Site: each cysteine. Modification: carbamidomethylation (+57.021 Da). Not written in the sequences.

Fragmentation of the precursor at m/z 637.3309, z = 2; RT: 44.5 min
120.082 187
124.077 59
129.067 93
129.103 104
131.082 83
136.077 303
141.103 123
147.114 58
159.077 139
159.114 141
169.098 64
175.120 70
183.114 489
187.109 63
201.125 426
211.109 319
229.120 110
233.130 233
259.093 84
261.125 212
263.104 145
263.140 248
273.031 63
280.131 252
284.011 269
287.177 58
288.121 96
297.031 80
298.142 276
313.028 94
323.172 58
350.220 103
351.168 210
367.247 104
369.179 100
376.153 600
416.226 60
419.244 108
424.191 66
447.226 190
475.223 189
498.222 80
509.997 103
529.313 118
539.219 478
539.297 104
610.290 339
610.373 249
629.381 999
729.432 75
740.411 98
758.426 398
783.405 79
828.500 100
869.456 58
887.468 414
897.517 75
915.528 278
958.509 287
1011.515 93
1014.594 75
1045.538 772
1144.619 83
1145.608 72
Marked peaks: 120.082 is imm F; 131.082 is internal SA-CO; 159.077 is internal SA; 159.114 is internal VS-CO; 169.098 is internal VS-H2O; 187.109 is internal VS; 201.125 is a2+; 211.109 is b2-H2O+; 229.120 is b2+; 259.093 is internal EE; 263.140 is y2+; 288.121 is internal SAE; 298.142 is b3-H2O+; 367.247 is internal PLR; 369.179 is b4-H2O+; 419.244 is y3+; 498.222 is b5-H2O+; 629.381 is y5+; 740.411 is y6-H2O+; 758.426 is y6+; 869.456 is y7-H2O+; 887.468 is y7+; 958.509 is y8+; 1011.515 is b9+; 1045.538 is y9+; 1144.619 is y10+
Top candidate: [+42.0106]-SVSAEEPLRPF (confident, 99%)
Molecular formula: C57H88N14O19
Bonds covered: 8 of 10
Observed mass: 1272.647 Da
Order taken from the database: P7-L8, P10-F11

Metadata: The sample under study is from Homo sapiens. MS2 fragmentation method: HCD.